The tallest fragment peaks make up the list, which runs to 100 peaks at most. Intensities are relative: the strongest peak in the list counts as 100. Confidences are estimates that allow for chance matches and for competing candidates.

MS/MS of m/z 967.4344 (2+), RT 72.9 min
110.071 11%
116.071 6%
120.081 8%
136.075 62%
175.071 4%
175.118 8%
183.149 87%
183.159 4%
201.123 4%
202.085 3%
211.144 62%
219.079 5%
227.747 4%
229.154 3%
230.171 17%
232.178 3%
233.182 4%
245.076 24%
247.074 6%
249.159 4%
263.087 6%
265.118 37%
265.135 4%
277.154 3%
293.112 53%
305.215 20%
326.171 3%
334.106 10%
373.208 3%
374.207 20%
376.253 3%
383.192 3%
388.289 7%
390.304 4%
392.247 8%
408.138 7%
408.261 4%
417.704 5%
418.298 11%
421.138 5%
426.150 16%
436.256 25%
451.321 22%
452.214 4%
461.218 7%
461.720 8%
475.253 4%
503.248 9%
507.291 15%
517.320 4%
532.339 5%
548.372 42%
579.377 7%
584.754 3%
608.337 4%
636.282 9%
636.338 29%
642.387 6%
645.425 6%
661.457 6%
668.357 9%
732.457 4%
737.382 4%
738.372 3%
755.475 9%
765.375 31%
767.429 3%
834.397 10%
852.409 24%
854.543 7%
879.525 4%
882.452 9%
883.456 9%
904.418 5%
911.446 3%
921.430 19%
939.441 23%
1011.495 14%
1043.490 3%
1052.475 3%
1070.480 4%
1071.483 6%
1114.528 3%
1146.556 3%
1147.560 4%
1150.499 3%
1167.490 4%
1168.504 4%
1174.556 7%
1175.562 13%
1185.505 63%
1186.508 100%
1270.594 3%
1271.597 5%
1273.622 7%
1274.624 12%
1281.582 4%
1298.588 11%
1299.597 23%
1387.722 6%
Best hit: [TMTpro]-MAEESSMDLPIYED
ID confidence: fairly confident
Could also be: n/a
PTMs: a TMTpro tag on the N-terminus
Formula: C76[13C]7H129N15[15N]2O31S2
Theoretical neutral mass: 1932.8657 Da
Precursor error: -5.9 ppm
Intensity explained: 37%
Cleavages seen: 11 of 13
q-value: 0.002
Protein's organism: Homo sapiens
Precursor neutral mass: 1932.854 Da
Order not fixed by the main ion series: P10-I11, E13-D14
Peak annotations: y2 +ED = 263.087, y3 +Y = 426.150, y5 +PI = 636.282, b1 +[TMTpro]-M = 436.256, b2 +A = 507.291, b3 +E = 636.338, b4 +E = 765.375, b5 +S = 852.409, b6 +S = 939.441, b7 +M = 1070.480, b8 +D = 1185.505, b9 +L = 1298.588, y2-H2O = 245.076, y3-H2O = 408.138, b5-H2O = 834.397, b6-H2O = 921.430, b7-H2O = 1052.475, b8-H2O = 1167.490, a1 = 408.261, a3 = 608.337, a4 = 737.382, a6 = 911.446, a9 = 1270.594, DLP internal = 326.171, SMD internal = 334.106, PIY internal = 374.207, SSMD internal = 421.138, PIYE internal = 503.248, Y immonium = 136.075, intact tag = 305.215

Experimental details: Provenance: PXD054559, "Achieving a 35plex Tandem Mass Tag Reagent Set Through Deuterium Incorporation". The sample is from Homo sapiens. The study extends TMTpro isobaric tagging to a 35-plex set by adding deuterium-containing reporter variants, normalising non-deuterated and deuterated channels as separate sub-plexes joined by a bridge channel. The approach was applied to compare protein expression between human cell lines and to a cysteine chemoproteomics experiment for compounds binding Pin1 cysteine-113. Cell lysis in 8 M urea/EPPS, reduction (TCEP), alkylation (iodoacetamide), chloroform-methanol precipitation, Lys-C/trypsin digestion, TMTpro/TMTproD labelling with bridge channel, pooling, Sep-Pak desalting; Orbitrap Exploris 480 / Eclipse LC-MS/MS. The sample: material: cells. Digestion of the proteins employed trypsin. Precursor fragmentation: HCD.